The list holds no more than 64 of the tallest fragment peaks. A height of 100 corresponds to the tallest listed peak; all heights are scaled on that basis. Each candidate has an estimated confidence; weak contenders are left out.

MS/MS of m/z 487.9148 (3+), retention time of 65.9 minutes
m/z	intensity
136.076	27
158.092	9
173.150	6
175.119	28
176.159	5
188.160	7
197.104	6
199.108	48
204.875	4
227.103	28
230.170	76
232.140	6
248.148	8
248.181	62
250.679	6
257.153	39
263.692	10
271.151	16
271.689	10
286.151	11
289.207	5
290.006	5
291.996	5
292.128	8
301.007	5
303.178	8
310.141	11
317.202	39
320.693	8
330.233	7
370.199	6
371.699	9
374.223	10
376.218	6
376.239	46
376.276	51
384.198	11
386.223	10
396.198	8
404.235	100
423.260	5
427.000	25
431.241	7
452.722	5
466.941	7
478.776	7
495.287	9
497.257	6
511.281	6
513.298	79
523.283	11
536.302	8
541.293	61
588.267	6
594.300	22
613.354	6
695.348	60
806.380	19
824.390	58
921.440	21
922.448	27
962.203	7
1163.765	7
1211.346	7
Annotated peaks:
  175.119 y1
  303.178 y2
  431.241 y3
  594.300 y4
  695.348 y5
  824.390 y6
  921.440 y7
  317.202 b1
  404.235 b2
  541.293 b3
  271.151 b3²⁺
  384.198 b5²⁺
  158.092 y1-NH3
  286.151 y2-NH3
  806.380 y6-H2O
  386.223 b2-H2O
  523.283 b3-H2O
  289.207 a1
  376.239 a2
  513.298 a3
  199.108 int PE-CO
  227.103 int PE
  292.128 int YQ
  136.076 imm(Y)
  230.170 whole tag
Possible peptides: {"(tmt)-SSHPETYQQR": "near certain, 99%"}
Chemical formula: C59[13C]4H97N18[15N]O21; Calculated monoisotopic mass: 1460.7211 Da; Error: +1.0 ppm; Cleavages seen: 9 of 9; From protein: Adhesion G protein-coupled receptor F5 (ADGRF5, Q8IZF2); Residues: 860-869; Order not shown by the fragments: none

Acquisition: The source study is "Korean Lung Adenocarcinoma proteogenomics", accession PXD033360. This one is from Homo sapiens. Conditions of this sample: material: lung tissue; clinical group: never-smoker lung adenocarcinoma without EGFR or ALK alteration; extract: tryptic peptides, high-pH reversed-phase fraction, global proteome; fraction: 10. Proteolysis: trypsin. Spectra from Q Exactive, fragmentation method HCD.